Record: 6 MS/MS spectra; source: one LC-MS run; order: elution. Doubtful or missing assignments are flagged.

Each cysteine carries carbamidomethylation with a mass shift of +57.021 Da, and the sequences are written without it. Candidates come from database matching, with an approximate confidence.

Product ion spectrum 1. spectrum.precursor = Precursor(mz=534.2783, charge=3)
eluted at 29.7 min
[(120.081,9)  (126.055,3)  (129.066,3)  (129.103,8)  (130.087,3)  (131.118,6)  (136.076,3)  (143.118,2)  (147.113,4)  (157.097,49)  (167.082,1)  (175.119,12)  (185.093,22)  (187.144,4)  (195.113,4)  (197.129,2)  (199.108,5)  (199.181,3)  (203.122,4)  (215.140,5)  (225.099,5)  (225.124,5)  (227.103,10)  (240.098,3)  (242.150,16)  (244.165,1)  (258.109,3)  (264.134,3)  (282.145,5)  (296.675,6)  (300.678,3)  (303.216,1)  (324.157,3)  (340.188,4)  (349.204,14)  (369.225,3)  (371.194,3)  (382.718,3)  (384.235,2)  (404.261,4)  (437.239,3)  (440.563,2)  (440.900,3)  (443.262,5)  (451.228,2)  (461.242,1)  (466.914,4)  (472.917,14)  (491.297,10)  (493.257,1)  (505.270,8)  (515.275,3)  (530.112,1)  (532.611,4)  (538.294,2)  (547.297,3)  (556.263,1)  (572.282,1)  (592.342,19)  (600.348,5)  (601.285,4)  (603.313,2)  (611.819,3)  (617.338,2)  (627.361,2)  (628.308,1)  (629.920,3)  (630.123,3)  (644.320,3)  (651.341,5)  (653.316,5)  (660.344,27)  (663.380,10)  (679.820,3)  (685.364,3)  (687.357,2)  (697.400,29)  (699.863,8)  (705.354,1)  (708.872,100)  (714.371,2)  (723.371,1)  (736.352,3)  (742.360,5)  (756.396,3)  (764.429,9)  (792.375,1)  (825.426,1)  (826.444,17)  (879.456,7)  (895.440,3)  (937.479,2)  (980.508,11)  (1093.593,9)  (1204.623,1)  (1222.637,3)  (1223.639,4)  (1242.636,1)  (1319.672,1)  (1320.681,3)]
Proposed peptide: SPPPELTDTATSTKR
Est. probability: 99%
Annotated peaks:
- a2, 157.10
- b2-H2O, 167.08
- y1, 175.12
- b2, 185.09
- internal LT-CO, 187.14
- internal PP, 195.11
- internal LT-H2O, 197.13
- internal PE-CO, 199.11
- internal LT, 215.14
- internal PE, 227.10
- b3-H2O, 264.13
- b3, 282.15
- y5++, 296.68
- y2, 303.22
- internal PPE, 324.16
- internal PEL, 340.19
- y7++, 382.72
- y3, 404.26
- internal PPEL, 437.24
- y12+++, 440.56
- y12+++ M+1, 440.90
- y13+++, 472.92
- y4, 491.30
- y14+++, 505.27
- y10-H2O++, 538.29
- y10++, 547.30
- internal PELTD, 556.26
- y5, 592.34
- b6-H2O, 603.31
- y11++, 611.82
- y12-H2O++, 651.34
- internal PPELTD, 653.32
- y12++, 660.34
- y6, 663.38
- y13-H2O++, 699.86
- y13++, 708.87
- y7, 764.43
- y8, 879.46
- y9, 980.51
- y10, 1093.59
- y11-H2O, 1204.62
- y11, 1222.64
- y11 M+1, 1223.64
- y12, 1319.67

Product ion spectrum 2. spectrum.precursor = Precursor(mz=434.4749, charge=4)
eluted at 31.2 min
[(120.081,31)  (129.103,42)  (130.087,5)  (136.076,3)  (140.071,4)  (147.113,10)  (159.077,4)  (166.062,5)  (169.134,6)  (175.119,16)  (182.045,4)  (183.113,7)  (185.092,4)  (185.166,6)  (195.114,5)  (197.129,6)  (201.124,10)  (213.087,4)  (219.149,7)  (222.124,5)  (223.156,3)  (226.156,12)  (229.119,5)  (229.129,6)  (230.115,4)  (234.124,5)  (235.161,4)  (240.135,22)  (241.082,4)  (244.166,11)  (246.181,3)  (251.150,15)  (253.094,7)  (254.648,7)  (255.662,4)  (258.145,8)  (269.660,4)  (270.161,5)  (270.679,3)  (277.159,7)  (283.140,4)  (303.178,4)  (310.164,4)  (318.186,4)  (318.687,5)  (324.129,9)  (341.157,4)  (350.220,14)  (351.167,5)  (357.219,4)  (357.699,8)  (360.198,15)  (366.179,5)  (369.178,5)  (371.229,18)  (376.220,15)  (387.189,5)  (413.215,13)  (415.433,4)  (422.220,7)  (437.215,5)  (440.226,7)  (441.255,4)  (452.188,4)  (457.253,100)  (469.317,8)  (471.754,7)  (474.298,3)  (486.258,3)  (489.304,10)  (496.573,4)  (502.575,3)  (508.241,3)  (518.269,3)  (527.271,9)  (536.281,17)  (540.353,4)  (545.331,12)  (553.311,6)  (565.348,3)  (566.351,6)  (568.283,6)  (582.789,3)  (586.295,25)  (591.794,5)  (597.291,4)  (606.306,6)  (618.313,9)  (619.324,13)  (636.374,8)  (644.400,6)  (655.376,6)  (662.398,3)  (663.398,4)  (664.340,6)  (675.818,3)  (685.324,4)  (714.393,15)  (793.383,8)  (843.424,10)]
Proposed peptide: VLHN[Deamidated]AQEVEKEPGQR
Est. probability: 70%
Not ruled out: VLHNAQ[Deamidated]EVEKEPGQR, probability 25%
The peaks do not settle the modification site.
Annotated peaks (best match):
- y1, 175.12
- a2, 185.17
- y4++, 229.13
- internal PGQ, 283.14
- y2, 303.18
- internal HN[Deamidated]A, 324.13
- b3, 350.22
- y6++, 357.70
- y3, 360.20
- internal LHN[Deamidated], 366.18
- internal EKE-H2O, 369.18
- internal EKE, 387.19
- y7-H2O++, 413.22
- y7++, 422.22
- internal LHN[Deamidated]A, 437.22
- y4-NH3, 440.23
- internal HN[Deamidated]AQ, 452.19
- y4, 457.25
- y8++, 471.75
- internal EVEK, 486.26
- y13+++, 508.24
- b5-H2O, 518.27
- y9-H2O++, 527.27
- b5, 536.28
- y5-H2O, 568.28
- y5, 586.30
- y10-NH3++, 591.79
- b6, 664.34
- y6, 714.39
- b7, 793.38
- y7, 843.42

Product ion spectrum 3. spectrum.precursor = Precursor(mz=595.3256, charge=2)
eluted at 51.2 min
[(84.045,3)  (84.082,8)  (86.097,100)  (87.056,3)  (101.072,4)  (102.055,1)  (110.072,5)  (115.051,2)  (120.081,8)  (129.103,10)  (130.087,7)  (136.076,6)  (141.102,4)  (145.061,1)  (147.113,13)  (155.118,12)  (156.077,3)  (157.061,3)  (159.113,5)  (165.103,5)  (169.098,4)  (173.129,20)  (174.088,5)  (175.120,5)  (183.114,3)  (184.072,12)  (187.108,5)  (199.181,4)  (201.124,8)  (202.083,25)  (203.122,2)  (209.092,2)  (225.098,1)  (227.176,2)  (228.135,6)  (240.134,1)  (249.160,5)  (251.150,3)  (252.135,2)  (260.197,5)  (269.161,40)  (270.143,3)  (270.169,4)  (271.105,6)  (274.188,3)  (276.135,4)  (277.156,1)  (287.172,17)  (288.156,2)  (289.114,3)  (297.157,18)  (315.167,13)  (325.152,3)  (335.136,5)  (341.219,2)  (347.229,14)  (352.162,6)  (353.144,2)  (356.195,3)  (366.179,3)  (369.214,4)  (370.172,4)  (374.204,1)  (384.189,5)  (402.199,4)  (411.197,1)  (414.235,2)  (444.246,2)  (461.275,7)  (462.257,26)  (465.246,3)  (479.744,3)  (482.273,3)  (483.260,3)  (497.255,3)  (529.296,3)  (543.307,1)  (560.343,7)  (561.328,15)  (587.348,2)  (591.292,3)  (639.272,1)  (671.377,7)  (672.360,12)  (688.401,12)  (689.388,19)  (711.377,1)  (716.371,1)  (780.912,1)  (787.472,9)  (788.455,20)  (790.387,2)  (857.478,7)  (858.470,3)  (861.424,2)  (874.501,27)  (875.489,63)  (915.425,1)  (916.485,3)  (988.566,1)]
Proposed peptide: GGSISVQVN[Deamidated]SIK
Est. probability: 95%
Not ruled out: GGSISVQ[Deamidated]VNSIK, probability 5%
The peaks do not settle the modification site.
Annotated peaks (best match):
- imm(Q-NH3), 84.05
- imm(K-NH3), 84.08
- imm(L/I), 86.10
- a2, 87.06
- imm(Q), 101.07
- b2, 115.05
- y1-H2O, 129.10
- y1-NH3, 130.09
- internal GS, 145.06
- y1, 147.11
- internal SV-CO, 159.11
- internal SV-H2O, 169.10
- internal SI-CO, 173.13
- a3, 174.09
- internal SI-H2O, 183.11
- b3-H2O, 184.07
- internal SV, 187.11
- internal SI, 201.12
- b3, 202.08
- internal VQ, 228.14
- y2, 260.20
- internal SIS-H2O, 270.14
- a4, 287.17
- internal SIS, 288.16
- b4-H2O, 297.16
- b4, 315.17
- y3, 347.23
- a5, 374.20
- b5-H2O, 384.19
- b5, 402.20
- internal SVQV, 414.24
- y4-H2O, 444.25
- y4, 462.26
- b6-H2O, 483.26
- y10-H2O++, 529.30
- y5, 561.33
- y6-H2O, 671.38
- y6-NH3, 672.36
- y6, 689.39
- b8-NH3, 711.38
- y7, 788.46
- y8-H2O, 857.48
- y8-NH3, 858.47
- y8, 875.49
- y9, 988.57

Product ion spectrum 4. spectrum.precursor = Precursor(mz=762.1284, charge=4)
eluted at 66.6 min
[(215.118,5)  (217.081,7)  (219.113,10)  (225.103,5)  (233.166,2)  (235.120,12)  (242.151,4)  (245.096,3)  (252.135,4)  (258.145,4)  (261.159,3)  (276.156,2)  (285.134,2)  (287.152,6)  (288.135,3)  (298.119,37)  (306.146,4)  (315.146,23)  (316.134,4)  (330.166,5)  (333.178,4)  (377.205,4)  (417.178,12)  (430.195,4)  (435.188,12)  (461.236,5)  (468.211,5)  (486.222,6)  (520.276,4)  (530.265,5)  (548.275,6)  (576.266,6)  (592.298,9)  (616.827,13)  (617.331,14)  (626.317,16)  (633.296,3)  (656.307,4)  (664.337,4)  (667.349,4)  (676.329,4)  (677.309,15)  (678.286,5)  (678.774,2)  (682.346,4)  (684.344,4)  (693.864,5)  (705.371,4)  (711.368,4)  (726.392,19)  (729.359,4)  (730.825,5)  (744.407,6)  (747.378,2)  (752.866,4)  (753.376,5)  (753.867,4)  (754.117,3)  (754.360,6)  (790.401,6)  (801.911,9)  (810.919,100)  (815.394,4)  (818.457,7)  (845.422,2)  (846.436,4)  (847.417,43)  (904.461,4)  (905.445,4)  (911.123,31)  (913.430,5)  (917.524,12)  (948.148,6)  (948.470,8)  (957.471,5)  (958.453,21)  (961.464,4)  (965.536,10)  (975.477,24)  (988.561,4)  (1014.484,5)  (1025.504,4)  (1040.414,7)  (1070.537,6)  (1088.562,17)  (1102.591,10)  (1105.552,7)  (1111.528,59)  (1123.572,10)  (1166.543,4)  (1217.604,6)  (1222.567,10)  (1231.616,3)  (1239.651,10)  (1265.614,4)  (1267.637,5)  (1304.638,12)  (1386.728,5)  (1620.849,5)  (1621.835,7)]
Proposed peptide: WQPTASEPVKDADPHFHHFLLSQTEK
Est. probability: 99%
Annotated peaks:
- y2-H2O, 258.15
- y2, 276.16
- a2, 287.15
- y5-NH3++, 288.14
- b2-NH3, 298.12
- b2, 315.15
- y3, 377.21
- internal KDAD, 430.20
- internal PTASE, 486.22
- y5, 592.30
- internal PVKDAD, 626.32
- internal PHFHH, 656.31
- y11++, 693.86
- y6, 705.37
- b14-H2O++, 752.87
- y13-H2O++, 801.91
- y13++, 810.92
- y7, 818.46
- y24+++, 911.12
- y16++, 961.46
- y8, 965.54
- y17++, 1025.50
- y9, 1102.59
- y19++, 1123.57
- b11-NH3, 1222.57
- y21++, 1231.62
- y10, 1239.65
- y11, 1386.73
- y13, 1620.85

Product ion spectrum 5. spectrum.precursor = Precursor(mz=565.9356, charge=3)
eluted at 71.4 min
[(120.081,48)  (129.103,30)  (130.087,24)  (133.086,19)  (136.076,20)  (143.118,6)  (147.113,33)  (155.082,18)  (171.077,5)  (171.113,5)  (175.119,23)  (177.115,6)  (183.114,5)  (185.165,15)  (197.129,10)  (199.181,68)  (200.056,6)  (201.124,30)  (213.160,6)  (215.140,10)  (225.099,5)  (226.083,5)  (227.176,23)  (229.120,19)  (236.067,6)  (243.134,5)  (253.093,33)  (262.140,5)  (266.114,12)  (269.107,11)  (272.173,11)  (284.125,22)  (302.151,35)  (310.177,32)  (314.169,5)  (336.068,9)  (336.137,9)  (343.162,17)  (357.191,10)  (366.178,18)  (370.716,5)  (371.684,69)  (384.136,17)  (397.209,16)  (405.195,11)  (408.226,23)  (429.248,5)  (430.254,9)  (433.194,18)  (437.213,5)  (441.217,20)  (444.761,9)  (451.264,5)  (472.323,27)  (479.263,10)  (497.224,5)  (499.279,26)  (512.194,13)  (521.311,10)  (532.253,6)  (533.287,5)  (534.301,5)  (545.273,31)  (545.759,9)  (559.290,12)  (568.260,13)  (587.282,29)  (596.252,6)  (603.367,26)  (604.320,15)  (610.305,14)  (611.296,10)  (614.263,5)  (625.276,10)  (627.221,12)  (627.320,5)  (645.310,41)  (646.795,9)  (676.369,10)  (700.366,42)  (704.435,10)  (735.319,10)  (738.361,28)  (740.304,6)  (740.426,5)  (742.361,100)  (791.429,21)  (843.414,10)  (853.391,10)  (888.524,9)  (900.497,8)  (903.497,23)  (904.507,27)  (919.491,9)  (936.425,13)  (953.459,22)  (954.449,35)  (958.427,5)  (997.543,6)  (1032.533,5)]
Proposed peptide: LLDHMQN[Deamidated]TPGFMYK
Est. probability: 95%
Annotated peaks:
- imm(F), 120.08
- y1-H2O, 129.10
- y1-NH3, 130.09
- imm(Y), 136.08
- y1, 147.11
- a2, 199.18
- b2, 227.18
- internal PGF, 302.15
- y2, 310.18
- internal GFM, 336.14
- internal LDH, 366.18
- y6++, 371.68
- internal DHM, 384.14
- internal PGFM, 433.19
- y3, 441.22
- b4, 479.26
- internal DHMQ, 512.19
- b10-H2O++, 545.76
- internal PGFMY, 596.25
- b5, 610.31
- y5, 645.31
- y12++, 735.32
- b6, 738.36
- y6, 742.36
- y7, 843.41
- b7, 853.39
- b8-H2O, 936.43

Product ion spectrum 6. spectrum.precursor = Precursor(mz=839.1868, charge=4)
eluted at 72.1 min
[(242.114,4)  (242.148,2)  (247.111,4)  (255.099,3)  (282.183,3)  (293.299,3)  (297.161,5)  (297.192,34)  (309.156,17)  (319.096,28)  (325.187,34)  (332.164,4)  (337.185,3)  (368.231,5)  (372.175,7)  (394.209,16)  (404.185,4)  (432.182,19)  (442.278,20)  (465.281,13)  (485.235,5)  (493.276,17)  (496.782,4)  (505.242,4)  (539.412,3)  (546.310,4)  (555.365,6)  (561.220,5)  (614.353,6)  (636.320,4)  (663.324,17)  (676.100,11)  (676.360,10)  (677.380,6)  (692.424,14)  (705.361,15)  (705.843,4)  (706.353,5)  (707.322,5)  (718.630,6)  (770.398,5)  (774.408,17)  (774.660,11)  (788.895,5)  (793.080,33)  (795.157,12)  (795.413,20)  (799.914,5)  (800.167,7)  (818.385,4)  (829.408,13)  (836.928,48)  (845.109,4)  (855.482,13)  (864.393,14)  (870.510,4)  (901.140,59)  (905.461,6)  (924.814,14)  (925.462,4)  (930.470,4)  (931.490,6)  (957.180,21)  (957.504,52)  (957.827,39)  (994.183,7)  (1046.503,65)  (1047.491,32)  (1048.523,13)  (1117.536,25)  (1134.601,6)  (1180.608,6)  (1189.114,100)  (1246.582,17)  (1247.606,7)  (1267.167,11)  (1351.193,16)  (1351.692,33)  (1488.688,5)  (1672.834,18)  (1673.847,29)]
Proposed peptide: ASTPQPAPAGVPALASQHPPEEEVHYHLPVAR
Est. probability: 90%
Annotated peaks:
- b3-H2O, 242.11
- internal PAL, 282.18
- internal PAGV, 325.19
- internal PQPA, 394.21
- y4, 442.28
- b5, 485.24
- internal PAPAGV, 493.28
- y8++, 496.78
- y9++, 546.31
- y5, 555.37
- y6, 692.42
- y29++++, 774.41
- y29++++ M+1, 774.66
- y21+++, 793.08
- y14++, 836.93
- y23+++, 845.11
- y7, 855.48
- y25+++, 901.14
- y15++, 905.46
- y26+++, 924.81
- y27+++, 957.18
- y18++, 1048.52
- y21-NH3++, 1180.61
- y21++, 1189.11
- y23++, 1267.17
- y25++, 1351.19
- y25++ M+1, 1351.69
- y14, 1672.83
- y14 M+1, 1673.85

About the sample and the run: The sample was obtained from Homo sapiens. Recorded for this sample: treatment: SP1 motif DNA; method: label-free; digestion: trypsin and LysC. The peptides come from proteins digested with trypsin. For these spectra the fragmentation method was HCD.